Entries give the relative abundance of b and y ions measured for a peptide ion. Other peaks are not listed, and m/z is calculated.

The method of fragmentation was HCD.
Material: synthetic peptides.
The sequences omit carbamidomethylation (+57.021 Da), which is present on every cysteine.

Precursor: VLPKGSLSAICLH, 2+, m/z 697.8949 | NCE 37
156.077 100 y1
213.160 9 b2
269.161 24 y2
429.191 35 y3
495.329 1 b5
542.276 13 y4
543.292 30 y10++
591.819 27 y11++
613.313 8 y5
648.361 3 y12++
700.345 19 y6
813.429 7 y7
853.514 4 b9
900.461 8 y8
957.482 44 y9
966.598 2 b10
1085.577 10 y10
1182.630 12 y11

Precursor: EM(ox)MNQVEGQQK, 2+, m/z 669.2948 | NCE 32
147.113 18 y1
275.171 24 y2
277.085 44 b2
403.230 4 y3
408.126 8 b3
460.251 86 y4
465.736 2 y8++
522.169 7 b4
531.256 2 y9++
589.294 100 y5
604.774 3 y10++
650.227 8 b5
688.362 79 y6
749.296 4 b6
816.421 29 y7
930.464 53 y8
1061.504 66 y9

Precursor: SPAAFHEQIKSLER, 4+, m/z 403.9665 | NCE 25
175.119 5 y1
185.092 10 b2
209.126 1 y3++
252.642 2 y4++
256.129 2 b3
304.162 7 y2
306.150 1 b6++
316.690 3 y5++
327.166 3 b4
370.529 2 b10+++
373.232 1 y6++
380.544 10 y9+++
417.246 6 y3
429.567 20 y10+++
434.701 2 b8++
437.261 3 y7++
453.246 24 y11+++
474.235 1 b5
476.925 100 y12+++
480.249 1 b13+++
501.783 13 y8++
504.278 28 y4
509.276 69 y13+++
555.291 1 b10++
570.312 23 y9++
632.373 8 y5
643.846 18 y10++
679.365 16 y11++
714.883 13 y12++
745.457 2 y6
868.395 1 b8
873.515 2 y7
981.479 1 b9
1002.558 2 y8

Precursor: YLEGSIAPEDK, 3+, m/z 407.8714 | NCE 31
147.113 12 y1
244.621 50 y4++
262.140 59 y2
277.155 22 b2
280.140 4 y5++
391.182 16 y3
406.197 8 b3
488.235 100 y4
550.251 2 b5
559.272 26 y5
663.335 1 b6
816.410 1 y8

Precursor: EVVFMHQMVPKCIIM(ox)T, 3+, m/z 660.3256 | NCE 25
120.066 27 y1
229.118 40 b2
267.101 73 y2
328.187 9 b3
380.185 9 y3
436.210 4 b7++
439.727 22 y7++
501.730 5 b8++
551.265 3 b9++
687.341 5 y11++
743.854 10 b12++
752.861 10 y12++
800.396 9 b13++
826.395 31 y13++
856.938 4 b14++
871.413 9 b7
875.929 68 y14++
878.447 100 y7
930.456 4 b15++
977.516 14 y8
1002.454 27 b8
1101.522 54 b9
1108.556 5 y9

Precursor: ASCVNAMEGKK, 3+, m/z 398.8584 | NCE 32
147.113 38 y1
159.076 39 b2
166.618 2 y3++
231.140 1 y4++
275.208 17 y2
296.660 5 y5++
319.107 14 b3
332.178 5 y6++
332.229 67 y3
389.200 8 y7++
418.175 6 b4
438.734 9 y8++
461.272 79 y4
518.749 10 y9++
532.218 15 b5
562.265 4 y10++
592.312 57 y5
603.255 10 b6
663.349 49 y6
777.392 100 y7
876.461 44 y8